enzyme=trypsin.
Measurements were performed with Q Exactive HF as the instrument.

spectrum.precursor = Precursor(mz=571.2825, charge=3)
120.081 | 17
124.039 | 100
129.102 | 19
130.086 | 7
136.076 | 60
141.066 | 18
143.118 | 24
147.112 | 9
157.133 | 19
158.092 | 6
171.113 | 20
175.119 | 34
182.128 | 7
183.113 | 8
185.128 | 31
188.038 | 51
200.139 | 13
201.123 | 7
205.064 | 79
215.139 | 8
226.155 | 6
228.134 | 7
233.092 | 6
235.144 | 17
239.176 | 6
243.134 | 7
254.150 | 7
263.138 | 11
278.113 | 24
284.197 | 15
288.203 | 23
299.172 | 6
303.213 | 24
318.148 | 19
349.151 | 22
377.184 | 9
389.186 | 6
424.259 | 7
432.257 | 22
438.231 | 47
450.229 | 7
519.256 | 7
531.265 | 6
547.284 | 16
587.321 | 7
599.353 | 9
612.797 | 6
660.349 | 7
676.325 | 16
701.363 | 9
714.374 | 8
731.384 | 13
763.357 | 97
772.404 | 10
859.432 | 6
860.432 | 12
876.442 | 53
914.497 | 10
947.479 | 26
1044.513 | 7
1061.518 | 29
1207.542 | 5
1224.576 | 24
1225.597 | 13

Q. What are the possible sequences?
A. GM[Oxidation]LAVYNALSEDEKR, high

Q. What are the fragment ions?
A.
- y_6, 763.357
- b_2, 205.064
- imm Y, 136.076
- y_7, 876.442
- y_1, 175.119
- internal LA, 185.128
- y_9, 1061.518
- y_8, 947.479
- y_2, 303.213
- internal YN, 278.113
- internal AV-CO, 143.118
- y_10, 1224.576
- y_3, 432.257
- internal YNA, 349.151
- internal AV, 171.113
- internal LA-CO, 157.133
- b_3, 318.148
- b_2-CH4SO, 141.066
- internal VY-CO, 235.144
- y_5, 676.325
- y_4, 547.284
- internal LAV, 284.197
- internal VY, 263.138
- b_8-CH4SO, 772.404
- internal VYN, 377.184
- b_7-CH4SO, 701.363
- internal LS-H2O, 183.113
- b_3-CH4SO, 254.150
- b_5-CH4SO, 424.259
- b_6-CH4SO, 587.321
- internal LS, 201.123
- internal NAL, 299.172
- y_1-NH3, 158.092
- b_4, 389.186
- y_10²⁺, 612.797
- y_9²⁺, 531.265

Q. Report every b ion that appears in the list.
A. b2, b3 and b4.

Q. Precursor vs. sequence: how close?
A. That is an error of +0.6 ppm, since the calculated m/z is 571.2822.

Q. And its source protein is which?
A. Ketol-acid reductoisomerase (D2DKE6), residues 358 to 372 (other genes whose proteins hold it: 5).

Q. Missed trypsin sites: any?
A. n = 1; after K14.